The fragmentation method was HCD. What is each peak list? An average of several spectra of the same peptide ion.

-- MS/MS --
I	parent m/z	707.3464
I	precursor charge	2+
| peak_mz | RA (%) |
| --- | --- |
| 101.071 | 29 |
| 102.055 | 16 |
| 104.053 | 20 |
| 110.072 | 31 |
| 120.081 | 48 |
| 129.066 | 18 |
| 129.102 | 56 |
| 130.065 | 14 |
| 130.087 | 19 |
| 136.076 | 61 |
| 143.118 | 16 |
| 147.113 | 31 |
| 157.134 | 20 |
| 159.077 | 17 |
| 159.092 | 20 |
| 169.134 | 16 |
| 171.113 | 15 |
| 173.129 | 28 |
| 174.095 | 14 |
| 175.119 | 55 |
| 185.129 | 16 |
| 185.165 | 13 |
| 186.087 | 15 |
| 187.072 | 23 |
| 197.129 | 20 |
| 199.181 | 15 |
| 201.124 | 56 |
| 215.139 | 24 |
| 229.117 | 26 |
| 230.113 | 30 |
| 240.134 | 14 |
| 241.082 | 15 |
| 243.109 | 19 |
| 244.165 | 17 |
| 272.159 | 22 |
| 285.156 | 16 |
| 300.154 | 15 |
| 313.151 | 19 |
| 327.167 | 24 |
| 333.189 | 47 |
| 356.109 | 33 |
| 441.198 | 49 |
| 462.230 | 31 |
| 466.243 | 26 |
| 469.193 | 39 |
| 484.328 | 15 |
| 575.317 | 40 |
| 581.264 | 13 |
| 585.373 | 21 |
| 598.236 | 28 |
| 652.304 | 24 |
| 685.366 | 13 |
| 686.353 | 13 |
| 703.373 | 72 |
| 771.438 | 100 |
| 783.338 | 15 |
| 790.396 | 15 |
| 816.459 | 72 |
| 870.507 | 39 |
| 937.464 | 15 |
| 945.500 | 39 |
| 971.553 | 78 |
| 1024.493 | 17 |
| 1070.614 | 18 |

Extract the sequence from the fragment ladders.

Precursor neutral mass is 1412.678 Da (m/z 707.3464, charge state 2+).

Reading the y ions from the C-terminus, with water plus a proton (19.018) as the start:
y1 175.119: +156.101 = R
y3 333.189: +158.070 = possibly A + S, or G + T (order not shown)
y4 462.230: +129.041 = E
y5 575.317: +113.087 = L/I
y6 703.373: +128.056 = Q
y7 816.459: +113.086 = L/I
y8 945.500: +129.041 = E
Gap from the last y ion to MH+: 468.19 = an unresolved gap

b series, N-terminal residue first, counted from a proton (1.007):
b2 241.082: +240.075 = possibly C + H (order not shown)
b3 356.109: +115.027 = D
b4 469.193: +113.084 = L/I
b5 598.236: +129.043 = E

Together the steps give <240.075>DLELQLE<158.070>R, with each open stretch written as its mass. Leu and Ile weigh the same, so both are written L.

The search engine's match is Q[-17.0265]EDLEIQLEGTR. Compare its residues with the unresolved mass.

Q[-17.0265]E weighs 240.075, for the gap of 240.075.
GT weighs 158.069, for the gap of 158.070.
Total: 1412.678 Da calculated, 1412.678 Da from the precursor.

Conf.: 99%
Peak identities:
101.071: Q immonium
102.055: E immonium
175.119: y1+
241.082: b2+
300.154: int(LEG)
333.189: y3+
356.109: b3+
441.198: a4+
462.230: y4+
469.193: b4+
575.317: y5+
598.236: b5+
685.366: y6-H2O+
686.353: y6-NH3+
703.373: y6+
816.459: y7+
945.500: y8+